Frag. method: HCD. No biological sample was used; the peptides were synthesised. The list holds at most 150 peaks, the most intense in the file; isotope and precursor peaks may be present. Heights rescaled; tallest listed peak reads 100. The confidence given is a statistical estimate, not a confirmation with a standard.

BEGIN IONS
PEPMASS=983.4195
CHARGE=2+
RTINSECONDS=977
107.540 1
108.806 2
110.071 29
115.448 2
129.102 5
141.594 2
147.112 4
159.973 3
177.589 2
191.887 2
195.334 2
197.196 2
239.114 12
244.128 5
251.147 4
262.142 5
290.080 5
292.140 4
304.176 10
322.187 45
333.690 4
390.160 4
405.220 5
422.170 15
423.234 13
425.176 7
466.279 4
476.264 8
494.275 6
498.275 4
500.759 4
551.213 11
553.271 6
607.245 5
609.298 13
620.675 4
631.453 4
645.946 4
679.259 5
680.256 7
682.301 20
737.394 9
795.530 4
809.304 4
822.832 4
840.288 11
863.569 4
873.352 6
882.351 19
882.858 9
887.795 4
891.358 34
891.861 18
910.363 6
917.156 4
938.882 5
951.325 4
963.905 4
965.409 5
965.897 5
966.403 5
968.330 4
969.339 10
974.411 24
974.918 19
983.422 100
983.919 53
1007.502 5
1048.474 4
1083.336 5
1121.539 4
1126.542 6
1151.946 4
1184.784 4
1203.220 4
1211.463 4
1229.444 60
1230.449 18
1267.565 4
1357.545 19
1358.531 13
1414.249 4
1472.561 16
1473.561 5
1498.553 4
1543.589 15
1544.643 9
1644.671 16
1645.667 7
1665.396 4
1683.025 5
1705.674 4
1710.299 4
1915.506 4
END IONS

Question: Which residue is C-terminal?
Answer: K (lysine).

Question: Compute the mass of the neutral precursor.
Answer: From (m/z − 1.00728) × 2 we get 1964.824 Da.

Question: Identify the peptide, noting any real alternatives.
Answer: ALHTADKPYEC(cam)EEC(cam)DK (99%)

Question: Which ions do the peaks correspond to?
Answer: 110.071 Imm-H, 129.102 y1-H2O, 147.112 y1, 239.114 internal-HT, 244.128 y2-H2O, 262.142 y2, 290.080 internal-EC(cam), 304.176 b3-H2O, 322.187 b3, 405.220 b4-H2O, 422.170 y3, 423.234 b4, 425.176 internal-HTAD, 466.279 a5, 476.264 b5-H2O, 494.275 b5, 551.213 y4, 609.298 b6, 680.256 y5, 737.394 b7, 822.832 y13^2, 840.288 y6, 882.351 y14-H2O^2, 882.858 y14-H2O^2+i, 891.358 y14^2, 891.861 y14^2+i, 910.363 b15^2, 938.882 y15-H2O^2, 951.325 y7-H2O, 969.339 y7, 974.411 parent-H2O^2, 974.918 parent-H2O^2+i, 983.422 parent^2, 983.919 parent^2+i, 1126.542 b10, 1229.444 y9, 1230.449 y9+i, 1357.545 y10, 1472.561 y11, 1473.561 y11+i, 1543.589 y12, 1544.643 b13, 1644.671 y13, 1645.667 y13+i

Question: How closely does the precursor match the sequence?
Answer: Referenced to the computed m/z of 983.4195, the error is 0.0 ppm.

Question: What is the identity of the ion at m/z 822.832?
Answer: Identity of m/z 822.832: y13^2 - the last 13 residues (TADKPYECEECDK), charge 2+.